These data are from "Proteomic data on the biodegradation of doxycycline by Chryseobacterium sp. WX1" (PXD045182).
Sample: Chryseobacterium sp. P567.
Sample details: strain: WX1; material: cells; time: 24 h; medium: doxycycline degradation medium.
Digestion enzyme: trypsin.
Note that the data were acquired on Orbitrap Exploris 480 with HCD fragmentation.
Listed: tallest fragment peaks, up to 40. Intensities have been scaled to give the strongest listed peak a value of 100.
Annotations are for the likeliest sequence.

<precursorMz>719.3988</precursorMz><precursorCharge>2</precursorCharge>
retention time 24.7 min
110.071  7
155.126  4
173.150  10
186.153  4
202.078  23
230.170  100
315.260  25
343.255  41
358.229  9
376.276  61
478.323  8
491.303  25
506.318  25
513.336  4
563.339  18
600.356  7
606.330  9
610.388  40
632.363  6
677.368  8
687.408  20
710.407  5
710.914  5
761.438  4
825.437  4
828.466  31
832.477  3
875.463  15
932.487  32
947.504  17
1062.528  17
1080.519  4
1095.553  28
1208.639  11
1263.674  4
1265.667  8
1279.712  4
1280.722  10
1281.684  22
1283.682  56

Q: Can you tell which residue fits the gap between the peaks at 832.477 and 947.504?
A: With a residue mass of 115.027, aspartate (D) matches the gap of 115.027.

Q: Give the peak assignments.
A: tag ion at 230.170 | a(1) at 315.260 | b(1) at 343.255 | y(1) at 376.276 | a(2) at 478.323 | y(2) at 491.303 | b(2) at 506.318 | b(3) at 563.339 | y(3) at 606.330 | y(4) at 677.368 | b(5) at 761.438 | b(6) at 832.477 | y(6) at 875.463 | y(7) at 932.487 | b(7) at 947.504 | b(8) at 1062.528 | y(8) at 1095.553

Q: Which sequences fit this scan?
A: [TMT6plex]-LYGPTADDK[TMT6plex]
Posterior probability: 90%

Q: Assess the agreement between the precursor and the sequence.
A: The mass error is -6.0 ppm, as the calculated m/z is 719.4031.

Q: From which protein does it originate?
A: Damage-inducible protein DinB (EU348_10915, A0A411DMR8, Chryseobacterium indologenes), residues 156 to 164; it is shared, with other genes numbering 1.

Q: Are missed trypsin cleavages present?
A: There are none.